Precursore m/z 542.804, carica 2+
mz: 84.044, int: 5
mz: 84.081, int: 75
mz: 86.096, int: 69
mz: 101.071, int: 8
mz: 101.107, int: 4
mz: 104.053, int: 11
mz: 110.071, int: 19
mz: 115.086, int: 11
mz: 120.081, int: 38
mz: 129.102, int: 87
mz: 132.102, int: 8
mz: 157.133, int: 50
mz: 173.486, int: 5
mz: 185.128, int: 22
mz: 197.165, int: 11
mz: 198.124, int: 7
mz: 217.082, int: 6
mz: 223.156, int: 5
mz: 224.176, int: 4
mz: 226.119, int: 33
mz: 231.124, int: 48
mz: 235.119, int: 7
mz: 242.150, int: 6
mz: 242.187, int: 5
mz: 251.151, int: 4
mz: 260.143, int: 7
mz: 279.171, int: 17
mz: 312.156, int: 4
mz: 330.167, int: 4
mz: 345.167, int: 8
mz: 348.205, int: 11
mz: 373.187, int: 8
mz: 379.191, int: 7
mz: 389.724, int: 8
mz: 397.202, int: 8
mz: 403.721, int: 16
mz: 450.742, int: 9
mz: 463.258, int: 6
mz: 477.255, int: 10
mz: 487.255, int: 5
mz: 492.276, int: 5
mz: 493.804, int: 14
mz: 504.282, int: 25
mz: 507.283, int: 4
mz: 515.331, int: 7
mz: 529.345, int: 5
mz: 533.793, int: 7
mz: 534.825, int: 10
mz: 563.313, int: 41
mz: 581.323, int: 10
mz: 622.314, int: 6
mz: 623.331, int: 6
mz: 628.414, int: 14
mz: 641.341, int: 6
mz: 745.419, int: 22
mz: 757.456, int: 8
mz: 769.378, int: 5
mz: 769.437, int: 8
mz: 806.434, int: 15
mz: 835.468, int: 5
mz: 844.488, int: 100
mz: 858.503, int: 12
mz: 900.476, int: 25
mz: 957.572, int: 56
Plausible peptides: {"ALMKHPQFL": "almost certain, 99%"}
Formula: C51H81N13O11S | Monoisotopic mass: 1083.5899 Da | Matched intensity: 48% | Bonds covered: 7 of 8 | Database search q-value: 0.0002 | From protein: Lathosterol oxidase (SC5D, O75845) | Protein positions: 61-69 | Protein's organism: Homo sapiens | Order not fixed by the main ion series: P6-Q7
Fragment annotation:
84.04: Imm-Q-NH3
84.08: Imm-K-NH3
86.10: Imm-L/I
101.07: Imm-Q
101.11: Imm-K
104.05: Imm-M
110.07: Imm-H
120.08: Imm-F
132.10: y1+
157.13: a2+
185.13: b2+
279.17: y2+
373.19: PQF internal
397.20: MKH internal
403.72: b7++
450.74: y7++
477.26: b8++
487.26: y4-NH3+
504.28: y4+
507.28: y8++
533.79: prec-H2O++
563.31: b5-H2O+
581.32: b5+
641.34: y5+
769.44: y6+
806.43: b7+
900.48: y7+

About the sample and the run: Sampled organism(s): Homo sapiens. Sample details: run type: fraction series; strain: SK-N-MC expressing HLA-A*02:01; material: cells; health: Ewing sarcoma; treatment: interferon gamma; dose: 100 IU/mL; time: 24 h; extract: HLA class I peptides (bb7.2 immunoprecipitation); fraction: 2. No protease step here; the peptides were measured undigested. Instrument: Orbitrap Fusion; fragmentation: HCD.